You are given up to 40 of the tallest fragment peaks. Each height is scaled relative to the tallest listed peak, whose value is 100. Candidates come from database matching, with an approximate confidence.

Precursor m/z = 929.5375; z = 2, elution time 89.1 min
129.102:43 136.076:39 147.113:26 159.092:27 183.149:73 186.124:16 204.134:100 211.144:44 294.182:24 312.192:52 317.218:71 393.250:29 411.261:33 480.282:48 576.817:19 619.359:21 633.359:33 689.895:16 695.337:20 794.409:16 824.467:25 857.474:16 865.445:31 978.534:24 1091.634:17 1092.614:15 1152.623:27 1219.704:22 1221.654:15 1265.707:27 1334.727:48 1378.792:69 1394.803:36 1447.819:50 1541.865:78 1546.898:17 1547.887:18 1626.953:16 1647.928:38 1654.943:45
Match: PITVIDEIRDLLYIGK
Reliability: 0.99
Alternatives: none found
PTMs: none | Explained intensity: 82% | Bond coverage: 11 of 15 | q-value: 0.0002 | Protein match: Complement factor B (CFB, P00751) | Peptide ends: one end was not made by the enzyme
Identified fragments: y1-H2O = 129.10, Y immonium = 136.08, y1 = 147.11, a2 = 183.15, y2-H2O = 186.12, y2 = 204.13, b2 = 211.14, b3-H2O = 294.18, b3 = 312.19, y3 = 317.22, b4-H2O = 393.25, b4 = 411.26, y4 = 480.28, b10(2+) = 576.82, b11(2+) = 633.36, b12(2+) = 689.90, y14(2+) = 824.47, b10 = 1152.62, y10 = 1219.70, b11 = 1265.71, y11 = 1334.73, b12 = 1378.79, y12 = 1447.82, b13 = 1541.87, y13 = 1546.90, a14 = 1626.95, y14 = 1647.93, b14 = 1654.94

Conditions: The sample under study is from Homo sapiens. Plasma depleted of six abundant proteins (Hu6 affinity cartridge), short SDS-PAGE migration, single band excised, trypsin digestion, label-free LC-MS/MS on Q Exactive HF. Experimental condition: material: depleted plasma; treatment: adalimumab; clinical group: axial spondyloarthritis, responder. Proteolysis: trypsin. The instrument used was Q Exactive HF.